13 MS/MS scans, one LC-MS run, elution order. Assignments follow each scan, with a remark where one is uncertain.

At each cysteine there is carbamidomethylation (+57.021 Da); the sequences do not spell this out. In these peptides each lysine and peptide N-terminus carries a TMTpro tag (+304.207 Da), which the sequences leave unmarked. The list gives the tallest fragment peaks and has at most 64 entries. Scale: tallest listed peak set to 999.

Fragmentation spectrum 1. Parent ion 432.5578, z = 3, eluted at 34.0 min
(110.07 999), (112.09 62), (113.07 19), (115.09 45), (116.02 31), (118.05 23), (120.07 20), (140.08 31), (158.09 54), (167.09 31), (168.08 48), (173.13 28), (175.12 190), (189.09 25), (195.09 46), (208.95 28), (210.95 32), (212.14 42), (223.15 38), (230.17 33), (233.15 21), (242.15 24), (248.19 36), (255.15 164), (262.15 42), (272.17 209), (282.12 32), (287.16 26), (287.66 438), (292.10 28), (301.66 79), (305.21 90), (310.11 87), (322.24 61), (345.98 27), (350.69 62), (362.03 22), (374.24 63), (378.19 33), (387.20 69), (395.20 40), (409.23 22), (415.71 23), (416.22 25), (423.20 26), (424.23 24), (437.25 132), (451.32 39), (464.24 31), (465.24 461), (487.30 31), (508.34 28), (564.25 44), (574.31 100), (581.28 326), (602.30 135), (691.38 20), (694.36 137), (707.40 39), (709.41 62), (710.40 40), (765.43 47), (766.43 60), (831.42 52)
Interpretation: CHIDGHPR
Match confidence: 0.99
Runners-up: -
Molecular formula: C48[13C]7H87N17[15N]2O15S | Error: -0.7 ppm | Measured neutral mass: 1294.652 Da
Explained peaks: y1 +R (175.12) | y2 +P (272.17) | y3 +H (409.23) | y5 +DG (581.28) | y6 +I (694.36) | y7 +H (831.42) | y7²⁺ (416.22) | b1 +C (465.24) | b2 +H (602.30) | b2²⁺ (301.66) | b4²⁺ +ID (415.71) | y1-NH3 (158.09) | y2-NH3 (255.15) | y5-NH3 (564.25) | a1 (437.25) | a2 (574.31) | GH-CO internal (167.09) | GH internal (195.09) | DGH internal (310.11) | HIDG internal (423.20) | imm. H (110.07) | imm. R-NH3 (112.09) | cleaved tag (305.21)

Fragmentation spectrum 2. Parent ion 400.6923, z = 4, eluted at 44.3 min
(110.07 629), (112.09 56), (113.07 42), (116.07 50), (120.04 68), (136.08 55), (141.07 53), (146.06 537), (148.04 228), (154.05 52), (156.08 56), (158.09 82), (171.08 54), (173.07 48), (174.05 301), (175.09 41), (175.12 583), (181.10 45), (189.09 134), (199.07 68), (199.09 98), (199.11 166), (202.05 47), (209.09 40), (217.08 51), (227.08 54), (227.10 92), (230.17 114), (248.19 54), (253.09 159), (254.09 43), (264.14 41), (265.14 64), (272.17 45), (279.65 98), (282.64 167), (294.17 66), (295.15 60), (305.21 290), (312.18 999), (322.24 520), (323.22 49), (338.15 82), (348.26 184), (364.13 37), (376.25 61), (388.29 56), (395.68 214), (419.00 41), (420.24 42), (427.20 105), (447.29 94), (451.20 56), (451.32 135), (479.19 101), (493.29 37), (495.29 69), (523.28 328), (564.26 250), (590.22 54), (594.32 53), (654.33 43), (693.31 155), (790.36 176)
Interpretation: W[Dioxidation]ASEPEHDHR
Match confidence: 0.90
Runners-up: -
Molecular formula: C62[13C]7H99N19[15N]2O23 | Error: +0.2 ppm | Measured neutral mass: 1598.740 Da
Explained peaks: y1 +R (175.12) | y2 +H (312.18) | y3 +D (427.20) | y4 +H (564.26) | y4²⁺ (282.64) | y5 +E (693.31) | y6 +P (790.36) | y6²⁺ (395.68) | b1 +W[Dioxidation] (523.28) | b2 +A (594.32) | y1-NH3 (158.09) | y2-H2O (294.17) | y2-NH3 (295.15) | y5-H2O²⁺ (338.15) | y7-H2O²⁺ (451.20) | a1 (495.29) | SE-CO internal (189.09) | SE-H2O internal (199.07) | EP-CO internal (199.11) | EP-H2O internal (209.09) | SE internal (217.08) | EP internal (227.10) | HD internal (253.09) | PEHD internal (479.19) | imm. H (110.07) | imm. R-NH3 (112.09) | cleaved tag (305.21)

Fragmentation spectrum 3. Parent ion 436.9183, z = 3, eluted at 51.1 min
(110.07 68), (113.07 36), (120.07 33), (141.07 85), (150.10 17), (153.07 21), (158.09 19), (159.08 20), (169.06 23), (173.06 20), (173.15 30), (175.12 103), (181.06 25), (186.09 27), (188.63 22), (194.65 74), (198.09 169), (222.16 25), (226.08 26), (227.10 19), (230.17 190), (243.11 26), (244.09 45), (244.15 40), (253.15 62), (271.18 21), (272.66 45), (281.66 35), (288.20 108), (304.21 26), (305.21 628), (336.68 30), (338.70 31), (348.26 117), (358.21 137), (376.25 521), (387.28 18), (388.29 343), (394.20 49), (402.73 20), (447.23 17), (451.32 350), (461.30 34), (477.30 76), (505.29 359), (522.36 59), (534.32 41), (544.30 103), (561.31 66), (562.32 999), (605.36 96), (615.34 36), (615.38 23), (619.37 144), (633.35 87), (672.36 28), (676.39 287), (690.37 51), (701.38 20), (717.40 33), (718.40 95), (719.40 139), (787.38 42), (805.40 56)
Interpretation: AEGAGD[Dehydrated]AK
Match confidence: 0.90
Runners-up: -
Molecular formula: C44[13C]14H95N11[15N]4O18 | Error: +0.0 ppm | Measured neutral mass: 1307.733 Da
Explained peaks: y1 +K (451.32) | y2 +A (522.36) | y3 +D[Dehydrated] (619.37) | y4 +G (676.39) | y4²⁺ (338.70) | y6²⁺ +GA (402.73) | b1 +A (376.25) | b2 +E (505.29) | b3 +G (562.32) | b4 +A (633.35) | b5 +G (690.37) | b6 +D[Dehydrated] (787.38) | b3-H2O (544.30) | b4-H2O (615.34) | b5-H2O (672.36) | a1 (348.26) | a2 (477.30) | a3 (534.32) | a4 (605.36) | D[Dehydrated]A-CO internal (141.07) | D[Dehydrated]A internal (169.06) | GAG internal (186.09) | AGD[Dehydrated] internal (226.08) | cleaved tag (305.21)

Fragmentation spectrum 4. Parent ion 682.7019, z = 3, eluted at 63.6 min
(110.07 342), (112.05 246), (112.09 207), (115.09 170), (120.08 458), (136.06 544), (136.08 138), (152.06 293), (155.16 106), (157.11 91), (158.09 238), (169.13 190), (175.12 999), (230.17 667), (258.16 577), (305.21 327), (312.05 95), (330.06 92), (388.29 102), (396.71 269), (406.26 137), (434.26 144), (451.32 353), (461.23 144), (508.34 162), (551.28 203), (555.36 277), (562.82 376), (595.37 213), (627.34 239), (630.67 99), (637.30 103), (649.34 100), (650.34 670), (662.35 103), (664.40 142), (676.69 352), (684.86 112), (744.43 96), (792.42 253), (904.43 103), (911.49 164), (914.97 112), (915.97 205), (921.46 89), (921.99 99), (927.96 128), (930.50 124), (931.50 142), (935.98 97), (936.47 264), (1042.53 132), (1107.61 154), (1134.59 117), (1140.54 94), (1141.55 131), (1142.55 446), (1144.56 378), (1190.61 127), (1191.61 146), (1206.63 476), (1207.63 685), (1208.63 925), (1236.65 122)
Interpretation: TRDDEPVCGRPLGIR with an M+1 precursor
Match confidence: 0.90
Runners-up: -
Molecular formula: C79[13C]7H146N26[15N]2O27S | Measured neutral mass: 2045.084 Da (M+1 peak)
Explained peaks: y1 +R (175.12) | y5 (555.36) | y10²⁺ (562.82) | y11²⁺ +E (627.34) | y12²⁺ +D (684.86) | b1 +T (406.26) | b4 +RDD (792.42) | b4²⁺ (396.71) | b5 +E (921.46) | b5²⁺ (461.23) | y1-H2O (157.11) | y1-NH3 (158.09) | y8-NH3 (911.49) | y10-NH3 (1107.61) | y11-NH3 (1236.65) | b5-NH3 (904.43) | precursor-NH3³⁺ (676.69) | imm. R-NH3 (112.09) | cleaved tag (305.21)

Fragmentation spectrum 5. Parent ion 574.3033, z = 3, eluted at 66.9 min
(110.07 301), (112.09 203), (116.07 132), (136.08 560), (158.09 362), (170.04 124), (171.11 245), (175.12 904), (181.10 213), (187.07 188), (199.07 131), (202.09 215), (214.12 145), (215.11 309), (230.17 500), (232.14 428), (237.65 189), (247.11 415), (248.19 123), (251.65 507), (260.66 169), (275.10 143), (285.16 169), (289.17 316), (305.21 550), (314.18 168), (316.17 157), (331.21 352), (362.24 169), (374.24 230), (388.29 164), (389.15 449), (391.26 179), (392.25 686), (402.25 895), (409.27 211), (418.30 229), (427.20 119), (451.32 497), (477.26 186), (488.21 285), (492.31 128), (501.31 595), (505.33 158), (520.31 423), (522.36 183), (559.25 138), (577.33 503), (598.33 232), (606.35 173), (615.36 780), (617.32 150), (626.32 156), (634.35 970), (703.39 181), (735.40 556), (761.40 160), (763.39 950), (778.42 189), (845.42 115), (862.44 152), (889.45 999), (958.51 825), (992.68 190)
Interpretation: SQGGEPT[Dehydrated]YNVAVGR
Match confidence: 0.85
Runners-up: -
Molecular formula: C68[13C]7H118N20[15N]2O24 | Error: +0.9 ppm | Measured neutral mass: 1719.888 Da
Explained peaks: y1 +R (175.12) | y2 +G (232.14) | y3 +V (331.21) | y4 +A (402.25) | y5 +V (501.31) | y6 +N (615.36) | y7 +Y (778.42) | y9 +PT[Dehydrated] (958.51) | b1 +S (392.25) | b2 +Q (520.31) | b3 +G (577.33) | b4 +G (634.35) | b5 +E (763.39) | y1-NH3 (158.09) | y2-NH3 (215.11) | y3-NH3 (314.18) | y6-NH3 (598.33) | y7-NH3 (761.40) | b4-NH3 (617.32) | a2 (492.31) | a4 (606.35) | a5 (735.40) | VA internal (171.11) | PT[Dehydrated] internal (181.10) | GE internal (187.07) | NV internal (214.12) | T[Dehydrated]Y internal (247.11) | NVA internal (285.16) | imm. R-NH3 (112.09) | imm. Y (136.08) | cleaved tag (305.21)

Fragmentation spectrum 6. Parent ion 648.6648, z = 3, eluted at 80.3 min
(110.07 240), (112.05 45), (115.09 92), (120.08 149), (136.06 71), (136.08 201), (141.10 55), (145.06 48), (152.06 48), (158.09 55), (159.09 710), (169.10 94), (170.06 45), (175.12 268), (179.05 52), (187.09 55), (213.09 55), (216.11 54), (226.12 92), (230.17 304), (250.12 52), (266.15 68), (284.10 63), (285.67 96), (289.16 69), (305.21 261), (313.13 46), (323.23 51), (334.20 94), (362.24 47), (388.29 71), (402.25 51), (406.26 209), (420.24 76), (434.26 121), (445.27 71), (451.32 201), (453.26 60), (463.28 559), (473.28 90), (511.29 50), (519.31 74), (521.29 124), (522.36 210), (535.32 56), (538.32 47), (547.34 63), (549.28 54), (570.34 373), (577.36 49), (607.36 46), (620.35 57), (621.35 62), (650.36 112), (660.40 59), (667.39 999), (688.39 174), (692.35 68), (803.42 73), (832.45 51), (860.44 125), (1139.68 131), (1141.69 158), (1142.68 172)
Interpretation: TGPQN[Deamidated]GWNDPPALNR with an M+2 precursor
Match confidence: 0.90
Runners-up: -
Molecular formula: C78[13C]7H129N23[15N]2O27 | Measured neutral mass: 1942.973 Da (M+2 peak)
Explained peaks: y1 +R (175.12) | y2 +N (289.16) | y3 +L (402.25) | y4 +A (473.28) | y5 +P (570.34) | y5²⁺ (285.67) | y6 +P (667.39) | y6²⁺ (334.20) | b1 +T (406.26) | b2 +G (463.28) | b4 +PQ (688.39) | b5 +N[Deamidated] (803.42) | b6 +G (860.44) | y1-NH3 (158.09) | y6-NH3 (650.36) | b2-H2O (445.27) | a4 (660.40) | a6 (832.45) | PA-CO internal (141.10) | PA internal (169.10) | DP internal (213.09) | PQ internal (226.12) | PPA internal (266.15) | imm. W (159.09) | cleaved tag (305.21)

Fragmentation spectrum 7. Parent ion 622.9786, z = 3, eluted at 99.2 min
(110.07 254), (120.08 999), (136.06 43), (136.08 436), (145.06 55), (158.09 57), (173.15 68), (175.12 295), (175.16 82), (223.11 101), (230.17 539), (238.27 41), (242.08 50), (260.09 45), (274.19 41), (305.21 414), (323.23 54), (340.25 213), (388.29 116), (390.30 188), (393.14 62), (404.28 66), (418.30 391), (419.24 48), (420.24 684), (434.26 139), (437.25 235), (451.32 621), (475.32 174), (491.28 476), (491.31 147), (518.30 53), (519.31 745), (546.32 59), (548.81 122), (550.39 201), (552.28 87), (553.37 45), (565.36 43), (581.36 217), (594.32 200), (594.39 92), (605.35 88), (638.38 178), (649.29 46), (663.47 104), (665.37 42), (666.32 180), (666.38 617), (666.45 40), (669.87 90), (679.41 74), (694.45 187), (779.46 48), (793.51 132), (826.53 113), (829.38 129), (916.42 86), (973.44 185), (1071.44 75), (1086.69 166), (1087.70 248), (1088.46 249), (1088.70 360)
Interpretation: DVFLN[Deamidated]GSYNDYVR
Match confidence: 0.90
Runners-up: -
Molecular formula: C78[13C]7H124N18[15N]2O27 | Error: +1.0 ppm | Measured neutral mass: 1865.914 Da
Explained peaks: y1 +R (175.12) | y2 +V (274.19) | y3 +Y (437.25) | y4 +D (552.28) | y5 +N (666.32) | y6 +Y (829.38) | y7 +S (916.42) | y8 +G (973.44) | y9 +N[Deamidated] (1088.46) | b1 +D (420.24) | b2 +V (519.31) | b3 +F (666.38) | b4 +L (779.46) | y1-NH3 (158.09) | y3-H2O (419.24) | y5-NH3 (649.29) | y9-NH3 (1071.44) | a2 (491.31) | a3 (638.38) | GS internal (145.06) | N[Deamidated]GS-H2O internal (242.08) | N[Deamidated]GS internal (260.09) | YND internal (393.14) | imm. F (120.08) | imm. Y (136.08) | cleaved tag (305.21)

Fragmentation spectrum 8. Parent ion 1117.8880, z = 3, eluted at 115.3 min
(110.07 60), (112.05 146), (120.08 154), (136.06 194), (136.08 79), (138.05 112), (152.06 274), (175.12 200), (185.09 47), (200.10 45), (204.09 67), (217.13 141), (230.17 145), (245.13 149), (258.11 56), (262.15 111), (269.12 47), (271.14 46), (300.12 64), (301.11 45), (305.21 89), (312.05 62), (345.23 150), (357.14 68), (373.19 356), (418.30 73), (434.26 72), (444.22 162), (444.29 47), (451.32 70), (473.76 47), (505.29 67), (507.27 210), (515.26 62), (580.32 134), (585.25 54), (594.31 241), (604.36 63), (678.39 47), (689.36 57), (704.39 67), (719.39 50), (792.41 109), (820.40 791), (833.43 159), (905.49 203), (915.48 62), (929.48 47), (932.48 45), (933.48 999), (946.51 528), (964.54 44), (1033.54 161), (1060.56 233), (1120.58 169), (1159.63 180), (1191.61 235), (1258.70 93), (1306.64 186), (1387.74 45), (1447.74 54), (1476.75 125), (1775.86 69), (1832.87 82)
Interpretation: SDSPEIPFQAAAGPSDGLDASSPGNSFVGLR with an M+1 precursor
Match confidence: 0.99
Runners-up: -
Molecular formula: C139[13C]7H225N37[15N]2O51 | Measured neutral mass: 3350.642 Da (M+1 peak)
Explained peaks: y1 +R (175.12) | y3 +GL (345.23) | y4 +V (444.29) | y6 +SF (678.39) | y9 +PGN (946.51) | y9²⁺ (473.76) | y10 +S (1033.54) | y11 +S (1120.58) | y12 +A (1191.61) | y13 +D (1306.64) | y15 +GL (1476.75) | y18 +PSD (1775.86) | y19 +G (1832.87) | b2 +SD (507.27) | b3 +S (594.31) | b5 +PE (820.40) | b6 +I (933.48) | b11 (1447.74) | y9-NH3 (929.48) | b6-H2O (915.48) | a5 (792.41) | a6 (905.49) | SP internal (185.09) | QA internal (200.10) | PF-CO internal (217.13) | PF internal (245.13) | PGN internal (269.12) | QAA internal (271.14) | DSP internal (300.12) | GPSD internal (357.14) | PFQ internal (373.19) | PFQA internal (444.22) | PFQAA internal (515.26) | PSDGLD internal (585.25) | imm. F (120.08) | cleaved tag (305.21)

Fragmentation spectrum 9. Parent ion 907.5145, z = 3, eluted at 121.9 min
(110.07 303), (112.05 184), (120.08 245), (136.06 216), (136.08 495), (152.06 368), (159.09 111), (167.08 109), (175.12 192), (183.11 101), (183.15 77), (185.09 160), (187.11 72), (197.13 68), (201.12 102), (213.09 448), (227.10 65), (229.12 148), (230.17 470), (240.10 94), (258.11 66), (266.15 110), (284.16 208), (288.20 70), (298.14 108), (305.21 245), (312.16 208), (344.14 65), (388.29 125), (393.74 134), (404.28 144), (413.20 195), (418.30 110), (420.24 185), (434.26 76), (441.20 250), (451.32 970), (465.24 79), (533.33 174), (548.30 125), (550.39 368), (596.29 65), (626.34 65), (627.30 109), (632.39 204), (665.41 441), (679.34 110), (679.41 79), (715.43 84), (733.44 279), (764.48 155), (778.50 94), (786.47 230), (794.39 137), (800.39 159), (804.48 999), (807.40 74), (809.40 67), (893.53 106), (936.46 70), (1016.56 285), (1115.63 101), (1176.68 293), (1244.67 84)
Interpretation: VEVTAPDVEVSLPSVEVDVK with an M+1 precursor
Match confidence: 0.99
Runners-up: -
Molecular formula: C109[13C]14H205N23[15N]4O40 | Measured neutral mass: 2719.522 Da (M+1 peak)
Explained peaks: y1 +K (451.32) | y2 +V (550.39) | y3 +D (665.41) | y4 +V (764.48) | y5 +E (893.53) | y8 +PSV (1176.68) | b1 +V (404.28) | b2 +E (533.33) | b3 +V (632.39) | b4 +T (733.44) | b5 +A (804.48) | b7 +PD (1016.56) | b8 +V (1115.63) | b9 +E (1244.67) | b4-H2O (715.43) | b5-H2O (786.47) | PSV-H2O internal (266.15) | PSV internal (284.16) | PDV internal (312.16) | DVE internal (344.14) | PSVE internal (413.20) | PDVE internal (441.20) | PDVEVS internal (627.30) | cleaved tag (305.21)

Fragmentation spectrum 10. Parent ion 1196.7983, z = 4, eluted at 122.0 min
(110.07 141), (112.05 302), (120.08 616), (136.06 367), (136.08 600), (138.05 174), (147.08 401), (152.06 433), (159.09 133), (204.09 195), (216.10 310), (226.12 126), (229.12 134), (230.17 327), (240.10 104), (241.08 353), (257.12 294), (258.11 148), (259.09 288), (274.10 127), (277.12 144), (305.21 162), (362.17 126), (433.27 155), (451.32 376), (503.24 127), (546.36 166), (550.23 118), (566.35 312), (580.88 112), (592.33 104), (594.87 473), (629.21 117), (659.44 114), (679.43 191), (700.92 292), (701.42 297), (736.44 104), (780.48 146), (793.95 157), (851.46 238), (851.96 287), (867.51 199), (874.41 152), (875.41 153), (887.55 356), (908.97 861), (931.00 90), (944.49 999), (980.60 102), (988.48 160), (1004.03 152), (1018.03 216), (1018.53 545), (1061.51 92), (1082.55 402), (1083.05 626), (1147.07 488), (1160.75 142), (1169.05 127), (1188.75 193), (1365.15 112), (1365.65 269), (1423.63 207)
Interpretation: SFRPLLGLPDADDDAFEEYSADVEEEEP[Oxidation]EADHPQMGVSQQ with an M+1 precursor
Match confidence: 0.65
Runners-up: SFRPLLGLPDADDDAFEEYSADVEEEEPEADHPQM[Oxidation]GVSQQ with an M+1 precursor (confidence 0.10); SFRPLLGLPDADDDAFEEYSADVEEEEPEADH[Oxidation]PQMGVSQQ with an M+1 precursor (confidence 0.10)
The doubt is over which residue is modified.
Measured neutral mass: 4783.164 Da (M+1 peak)
Explained peaks under the best match: y1 +Q (147.08) | y3 +SQ (362.17) | y8 (874.41) | b8 (1188.75) | b8²⁺ (594.87) | b10²⁺ +PD (700.92) | b11²⁺ +A (736.44) | b12²⁺ +D (793.95) | b13²⁺ +D (851.46) | b14²⁺ +D (908.97) | b15²⁺ +A (944.49) | b16²⁺ +F (1018.03) | b17²⁺ +E (1082.55) | b18²⁺ +E (1147.07) | b22²⁺ (1365.15) | y2-H2O (257.12) | y2-NH3 (258.11) | a8 (1160.75) | SQ internal (216.10) | PQ internal (226.12) | VE internal (229.12) | EE-H2O internal (241.08) | EE internal (259.09) | SAD internal (274.10) | FE internal (277.12) | PDADDD internal (629.21) | imm. H (110.07) | imm. F (120.08) | imm. Y (136.08) | cleaved tag (305.21) | b10²⁺ iso1 (701.42) | b13²⁺ iso1 (851.96) | y8 iso1 (875.41) | b16²⁺ iso1 (1018.53) | b17²⁺ iso1 (1083.05) | b22²⁺ iso1 (1365.65)

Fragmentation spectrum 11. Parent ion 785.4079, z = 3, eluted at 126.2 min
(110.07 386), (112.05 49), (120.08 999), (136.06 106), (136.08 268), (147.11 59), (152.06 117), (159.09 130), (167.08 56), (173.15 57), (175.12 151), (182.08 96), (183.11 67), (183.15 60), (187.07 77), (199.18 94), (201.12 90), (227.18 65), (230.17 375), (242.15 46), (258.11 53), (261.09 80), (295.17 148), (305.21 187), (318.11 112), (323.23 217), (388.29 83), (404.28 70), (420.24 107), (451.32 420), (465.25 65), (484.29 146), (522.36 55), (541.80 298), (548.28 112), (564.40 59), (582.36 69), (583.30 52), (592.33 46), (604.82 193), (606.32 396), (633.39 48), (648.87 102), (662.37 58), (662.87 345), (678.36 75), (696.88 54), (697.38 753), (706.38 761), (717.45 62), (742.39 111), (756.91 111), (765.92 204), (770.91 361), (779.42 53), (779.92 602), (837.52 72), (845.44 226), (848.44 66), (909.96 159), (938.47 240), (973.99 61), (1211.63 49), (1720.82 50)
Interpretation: DKDDELSFMEGAIIY
Match confidence: 0.99
Runners-up: -
Molecular formula: C93[13C]14H166N18[15N]4O34S | Error: +0.4 ppm | Measured neutral mass: 2353.202 Da
Explained peaks: y1 +Y (182.08) | y2 +I (295.17) | b1 +D (420.24) | b3²⁺ +KD (484.29) | b4²⁺ +D (541.80) | b5 +E (1211.63) | b5²⁺ (606.32) | b6²⁺ +L (662.87) | b7²⁺ +S (706.38) | b8²⁺ +F (779.92) | b9²⁺ +M (845.44) | b10²⁺ +E (909.96) | b11²⁺ +G (938.47) | b12²⁺ +A (973.99) | b7-H2O²⁺ (697.38) | b8-H2O²⁺ (770.91) | LS-H2O internal (183.11) | EG internal (187.07) | II-CO internal (199.18) | LS internal (201.12) | II internal (227.18) | GAI internal (242.15) | EGA internal (258.11) | ME internal (261.09) | MEG internal (318.11) | imm. F (120.08) | imm. Y (136.08) | cleaved tag (305.21)

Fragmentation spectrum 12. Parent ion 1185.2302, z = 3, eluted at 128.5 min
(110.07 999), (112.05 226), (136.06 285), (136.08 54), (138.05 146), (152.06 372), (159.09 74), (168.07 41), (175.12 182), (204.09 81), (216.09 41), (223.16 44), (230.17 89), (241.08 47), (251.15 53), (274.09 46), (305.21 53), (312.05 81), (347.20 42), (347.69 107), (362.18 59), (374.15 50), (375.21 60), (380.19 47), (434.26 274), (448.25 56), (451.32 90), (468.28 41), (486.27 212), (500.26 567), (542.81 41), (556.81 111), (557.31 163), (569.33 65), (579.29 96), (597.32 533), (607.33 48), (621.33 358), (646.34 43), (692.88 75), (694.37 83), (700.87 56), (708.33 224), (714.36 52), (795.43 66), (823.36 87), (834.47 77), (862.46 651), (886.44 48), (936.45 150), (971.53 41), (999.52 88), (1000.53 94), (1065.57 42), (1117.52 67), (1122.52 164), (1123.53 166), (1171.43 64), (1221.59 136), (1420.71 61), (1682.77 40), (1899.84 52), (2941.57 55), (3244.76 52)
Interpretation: EYPPAHIEWLDDTSCNVVWLDEMTATR with an M+1 precursor
Match confidence: 0.95
Runners-up: -
Molecular formula: C151[13C]7H235N37[15N]2O50S2 | Measured neutral mass: 3552.669 Da (M+1 peak)
Explained peaks: y1 +R (175.12) | y3 +AT (347.20) | y4 +T (448.25) | y5 +M (579.29) | y6 +E (708.33) | y7 +D (823.36) | y8 +L (936.45) | y9 +W (1122.52) | y10 +V (1221.59) | b1 +E (434.26) | b2 +Y (597.32) | b3 +P (694.37) | b5 +PA (862.46) | b6 +H (999.52) | b6²⁺ (500.26) | b7²⁺ +I (556.81) | b8²⁺ +E (621.33) | b9²⁺ +W (714.36) | a2 (569.33) | a5 (834.47) | HI-CO internal (223.16) | HI internal (251.15) | HIE-H2O internal (362.18) | CNV internal (374.15) | HIE internal (380.19) | imm. H (110.07) | imm. Y (136.08) | imm. W (159.09) | cleaved tag (305.21) | b7²⁺ iso1 (557.31) | b6 iso1 (1000.53) | y9 iso1 (1123.53)

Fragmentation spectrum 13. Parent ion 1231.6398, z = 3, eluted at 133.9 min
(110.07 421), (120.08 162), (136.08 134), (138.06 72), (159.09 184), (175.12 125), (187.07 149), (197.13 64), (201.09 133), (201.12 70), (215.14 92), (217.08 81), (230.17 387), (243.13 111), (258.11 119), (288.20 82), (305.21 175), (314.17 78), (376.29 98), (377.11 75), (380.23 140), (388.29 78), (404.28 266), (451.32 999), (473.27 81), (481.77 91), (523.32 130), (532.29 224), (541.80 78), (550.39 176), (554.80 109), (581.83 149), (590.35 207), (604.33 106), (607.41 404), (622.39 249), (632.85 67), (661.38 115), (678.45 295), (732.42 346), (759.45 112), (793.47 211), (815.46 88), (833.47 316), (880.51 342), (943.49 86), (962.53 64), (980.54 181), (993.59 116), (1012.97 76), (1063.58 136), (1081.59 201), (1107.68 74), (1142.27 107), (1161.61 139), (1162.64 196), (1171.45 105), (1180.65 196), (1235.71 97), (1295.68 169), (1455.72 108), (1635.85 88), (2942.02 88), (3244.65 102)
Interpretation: VGEAATFTVDCSEAGEAELTIEILSDAGVK with an M+2 precursor
Match confidence: 0.99
Runners-up: -
Molecular formula: C147[13C]14H262N34[15N]4O57S | Measured neutral mass: 3691.898 Da (M+2 peak)
Explained peaks: y1 +K (451.32) | y2 +V (550.39) | y3 +G (607.41) | y4 +A (678.45) | y5 +D (793.47) | y6 +S (880.51) | y7 +L (993.59) | y9 +EI (1235.71) | b1 +V (404.28) | b3 +GE (590.35) | b4 +A (661.38) | b5 +A (732.42) | b6 +T (833.47) | b7 +F (980.54) | b8 +T (1081.59) | b9 +V (1180.65) | b10 +D (1295.68) | b11 +C (1455.72) | b6-H2O (815.46) | b7-H2O (962.53) | b8-H2O (1063.58) | b9-H2O (1162.64) | a1 (376.29) | GE internal (187.07) | LT-H2O internal (197.13) | EA internal (201.09) | TV internal (201.12) | LT internal (215.14) | SE internal (217.08) | EL internal (243.13) | GEA internal (258.11) | AEL internal (314.17) | CSE internal (377.11) | imm. F (120.08) | cleaved tag (305.21)

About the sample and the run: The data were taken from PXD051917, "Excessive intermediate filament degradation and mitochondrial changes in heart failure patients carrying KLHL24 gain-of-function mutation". Material from Homo sapiens was analysed. The peptides result from digestion with trypsin. Spectra were recorded on Orbitrap Exploris 480 using HCD fragmentation.